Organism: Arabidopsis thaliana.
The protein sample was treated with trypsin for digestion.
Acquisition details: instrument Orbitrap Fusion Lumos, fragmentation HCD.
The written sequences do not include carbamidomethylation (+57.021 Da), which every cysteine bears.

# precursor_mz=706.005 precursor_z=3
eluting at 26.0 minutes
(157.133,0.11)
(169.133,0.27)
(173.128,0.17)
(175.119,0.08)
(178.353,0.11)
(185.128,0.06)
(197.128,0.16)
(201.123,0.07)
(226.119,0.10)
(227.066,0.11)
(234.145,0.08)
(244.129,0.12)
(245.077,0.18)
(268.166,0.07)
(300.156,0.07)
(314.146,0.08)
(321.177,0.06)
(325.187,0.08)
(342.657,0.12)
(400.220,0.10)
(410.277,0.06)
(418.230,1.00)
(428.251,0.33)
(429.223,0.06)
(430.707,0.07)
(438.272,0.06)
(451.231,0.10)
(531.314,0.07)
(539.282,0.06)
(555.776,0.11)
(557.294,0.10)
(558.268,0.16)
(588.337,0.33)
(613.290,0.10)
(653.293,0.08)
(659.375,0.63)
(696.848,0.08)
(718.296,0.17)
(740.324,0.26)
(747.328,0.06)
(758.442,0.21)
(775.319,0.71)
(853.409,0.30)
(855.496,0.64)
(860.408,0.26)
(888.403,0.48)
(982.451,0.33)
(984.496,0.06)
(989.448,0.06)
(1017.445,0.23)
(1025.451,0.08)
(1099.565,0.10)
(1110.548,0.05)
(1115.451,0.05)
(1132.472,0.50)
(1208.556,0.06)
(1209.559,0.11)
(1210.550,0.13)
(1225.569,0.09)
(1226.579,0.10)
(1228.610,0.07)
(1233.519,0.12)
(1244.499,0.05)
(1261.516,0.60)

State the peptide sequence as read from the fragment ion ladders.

Given a precursor m/z of 706.005 and a charge of 3+, the neutral mass equals 2114.993 Da.

y series (read from the C-terminus; start 19.018, water plus a proton):
y2 234.145: +215.127 = possibly K + S
y3 321.177: +87.032 = S
y4 418.230: +97.053 = P
y5 531.314: +113.084 = L/I
y6 588.337: +57.023 = G
y7 659.375: +71.038 = A
y8 758.442: +99.067 = V
y9 855.496: +97.054 = P
y11 1099.565: +244.069 = possibly D + E, or M(+15.99) + P
y12 1228.610: +129.045 = E
Difference between MH+ and the last y ion: 887.39 = an unread stretch

b ladder from the N-terminus, baseline proton = 1.007:
b 429.223: +428.216 = an unread stretch
b 558.268: +129.045 = E
b 718.296: +160.028 = C(+57.02)
b 775.319: +57.023 = G
b 888.403: +113.084 = L/I
b 1017.445: +129.042 = E
b 1132.472: +115.027 = D
b 1261.516: +129.044 = E

Combined: [428.216]ECGLEDEPVAGLPS[215.127]. These steps give only the mass of each gap. I and L are not distinguished.

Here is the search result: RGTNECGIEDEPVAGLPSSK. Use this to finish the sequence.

- RGTN: calculated 428.213, observed 428.216
- SK: calculated 215.127, observed 215.127
Whole peptide: calculated 2114.990 Da, measured 2114.993.

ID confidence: firm, 99%
Fragment assignments: int PV-CO at 169.133 | int PV at 197.128 | int ED-H2O at 227.066 | y2+ at 234.145 | int ED at 245.077 | int PVA at 268.166 | y3+ at 321.177 | int PVAG at 325.187 | y4-H2O+ at 400.220 | y4+ at 418.230 | y9++ at 428.251 | b4+ at 429.223 | int PVAGL at 438.272 | y5+ at 531.314 | b5+ at 558.268 | y6+ at 588.337 | y7+ at 659.375 | b6+ at 718.296 | y8+ at 758.442 | b7+ at 775.319 | y9+ at 855.496 | a8+ at 860.408 | b8+ at 888.403 | a9+ at 989.448 | b9+ at 1017.445 | y11+ at 1099.565 | b10-NH3+ at 1115.451 | b10+ at 1132.472 | y12+ at 1228.610 | a11+ at 1233.519 | b11-NH3+ at 1244.499 | b11+ at 1261.516
Probably co-isolated: ALDKELSSDFER, 2+, precursor 705.35. Ions: y1+ at 175.119 | b2+ at 185.128 | b3+ at 300.156 | y3+ at 451.231 | b5+ at 557.294 | y5+ at 653.293 | y6+ at 740.324 | y7+ at 853.409 | y8+ at 982.451 | y9+ at 1110.548 | y10+ at 1225.569